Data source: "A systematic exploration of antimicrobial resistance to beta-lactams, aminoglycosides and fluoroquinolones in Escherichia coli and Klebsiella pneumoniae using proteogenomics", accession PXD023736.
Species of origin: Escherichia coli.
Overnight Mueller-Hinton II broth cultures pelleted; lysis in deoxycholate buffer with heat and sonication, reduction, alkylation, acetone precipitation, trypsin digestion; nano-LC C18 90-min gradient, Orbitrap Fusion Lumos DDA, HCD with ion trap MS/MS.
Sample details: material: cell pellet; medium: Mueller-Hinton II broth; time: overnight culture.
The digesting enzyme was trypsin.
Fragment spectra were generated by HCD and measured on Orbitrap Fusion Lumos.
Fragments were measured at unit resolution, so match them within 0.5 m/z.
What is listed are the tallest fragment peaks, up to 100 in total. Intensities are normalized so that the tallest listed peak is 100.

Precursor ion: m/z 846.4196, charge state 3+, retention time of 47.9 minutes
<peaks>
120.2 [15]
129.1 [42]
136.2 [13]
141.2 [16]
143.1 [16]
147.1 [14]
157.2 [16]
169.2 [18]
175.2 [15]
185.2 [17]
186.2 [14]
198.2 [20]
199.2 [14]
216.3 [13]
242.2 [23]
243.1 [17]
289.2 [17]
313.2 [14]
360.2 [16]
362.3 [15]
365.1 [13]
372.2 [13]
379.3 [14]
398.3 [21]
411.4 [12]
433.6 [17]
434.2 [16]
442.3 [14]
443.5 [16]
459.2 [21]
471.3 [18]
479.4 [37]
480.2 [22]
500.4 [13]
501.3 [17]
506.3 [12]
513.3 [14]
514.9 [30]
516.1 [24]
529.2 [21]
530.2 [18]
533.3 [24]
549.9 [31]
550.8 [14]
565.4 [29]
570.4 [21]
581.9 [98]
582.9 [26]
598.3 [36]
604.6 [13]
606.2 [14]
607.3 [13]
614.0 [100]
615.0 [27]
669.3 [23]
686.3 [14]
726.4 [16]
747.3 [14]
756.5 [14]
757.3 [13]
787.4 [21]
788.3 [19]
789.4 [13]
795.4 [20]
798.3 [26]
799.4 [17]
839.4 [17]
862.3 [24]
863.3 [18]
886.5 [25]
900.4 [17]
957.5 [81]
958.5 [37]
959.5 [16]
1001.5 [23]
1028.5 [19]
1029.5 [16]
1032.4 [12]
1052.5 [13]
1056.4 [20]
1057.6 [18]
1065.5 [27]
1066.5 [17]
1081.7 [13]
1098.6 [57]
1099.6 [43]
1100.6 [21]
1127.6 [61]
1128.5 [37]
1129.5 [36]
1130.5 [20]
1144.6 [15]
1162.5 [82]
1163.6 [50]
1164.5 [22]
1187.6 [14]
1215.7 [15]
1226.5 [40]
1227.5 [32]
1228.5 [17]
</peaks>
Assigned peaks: y1-H2O at 129.1; imm Y at 136.2; y1 at 147.1; y3 at 365.1; b4 at 442.3; a5 at 471.3; b10++ at 479.4; y4 at 480.2; y9++ at 565.4; a6 at 570.4; b6 at 598.3; y10++ at 614.0; b8 at 726.4; y6 at 756.5; b9 at 886.5; b10 at 957.5; b10 isotope at 958.5; y8 at 1032.4; b11 at 1056.4; b12 at 1127.6; b12 isotope at 1128.5; y9 at 1129.5; y9 isotope at 1130.5; y10 at 1226.5; y10 isotope at 1227.5
Top candidate: KELAGVAGC(cam)AVAIAPPEM(ox)YIDM(ox)AK
Confidence: 0.99
Alternatives: nothing close
Molecular formula: C110H181N27O35S3; Calculated monoisotopic mass: 2536.2376 Da; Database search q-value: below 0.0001; Neutral mass: 2536.237 Da